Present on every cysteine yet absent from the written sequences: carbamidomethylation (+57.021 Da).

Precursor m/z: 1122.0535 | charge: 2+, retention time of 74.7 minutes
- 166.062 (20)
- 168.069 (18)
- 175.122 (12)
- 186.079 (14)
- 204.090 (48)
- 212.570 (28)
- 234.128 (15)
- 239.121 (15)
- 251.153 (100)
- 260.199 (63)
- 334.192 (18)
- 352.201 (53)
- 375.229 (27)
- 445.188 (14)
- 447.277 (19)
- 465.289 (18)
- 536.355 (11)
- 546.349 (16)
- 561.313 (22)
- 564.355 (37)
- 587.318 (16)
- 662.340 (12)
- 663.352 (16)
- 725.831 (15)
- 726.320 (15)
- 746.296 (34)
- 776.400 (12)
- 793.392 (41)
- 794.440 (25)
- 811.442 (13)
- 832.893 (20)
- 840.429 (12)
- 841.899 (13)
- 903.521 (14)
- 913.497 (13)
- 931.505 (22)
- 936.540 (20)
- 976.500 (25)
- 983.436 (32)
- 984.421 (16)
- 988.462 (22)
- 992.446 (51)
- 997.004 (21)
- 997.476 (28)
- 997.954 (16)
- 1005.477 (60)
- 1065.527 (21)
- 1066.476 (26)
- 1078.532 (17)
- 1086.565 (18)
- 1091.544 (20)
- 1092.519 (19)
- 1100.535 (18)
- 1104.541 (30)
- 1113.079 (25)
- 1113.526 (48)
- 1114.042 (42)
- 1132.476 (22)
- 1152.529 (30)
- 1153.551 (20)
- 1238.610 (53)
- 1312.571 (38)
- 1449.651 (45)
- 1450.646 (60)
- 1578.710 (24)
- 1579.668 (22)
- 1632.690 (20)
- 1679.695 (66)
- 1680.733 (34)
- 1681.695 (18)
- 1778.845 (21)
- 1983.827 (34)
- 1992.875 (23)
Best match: LHTLVTEHCFPDMTWDIK (99%)
Formula: C101H151N25O29S2 | Precursor error: +16.6 ppm | Cleavages seen: 14 of 17 | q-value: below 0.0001 | Protein match: Large ribosomal subunit protein mL45 (MRPL45, Q9BRJ2) | Organism: Homo sapiens | Neutral mass: 2242.092 Da | Residues the ladder does not order: L1-H2, P11-D12, I17-K18
Marked peaks: b_2 251.15; y_2 260.20; b_3-H2O 334.19; b_3 352.20; y_3 375.23; b_4-H2O 447.28; b_4 465.29; b_5-H2O 546.35; y_4 561.31; b_5 564.36; y_5 662.34; b_12^2+ 725.83; y_6 793.39; b_7 794.44; b_14-H2O^2+ 832.89; b_14^2+ 841.90; b_8-H2O 913.50; b_8 931.51; b_16-H2O^2+ 983.44; y_8-NH3 988.46; b_16^2+ 992.45; y_8 1005.48; b_9 1091.54; precursor-NH3^2+ 1113.53; y_9 1152.53; b_10 1238.61; y_10 1312.57; y_11 1449.65; y_11 M+1 1450.65; y_12 1578.71; y_13 1679.70

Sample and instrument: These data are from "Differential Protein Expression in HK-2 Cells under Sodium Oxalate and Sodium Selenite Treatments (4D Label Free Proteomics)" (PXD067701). Species sampled: Homo sapiens. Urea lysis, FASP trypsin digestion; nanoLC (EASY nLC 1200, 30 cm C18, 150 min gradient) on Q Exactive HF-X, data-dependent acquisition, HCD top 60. Experimental condition: strain: HK-2; material: cells; treatment: sodium oxalate. Proteolysis: trypsin. Fragmentation = HCD.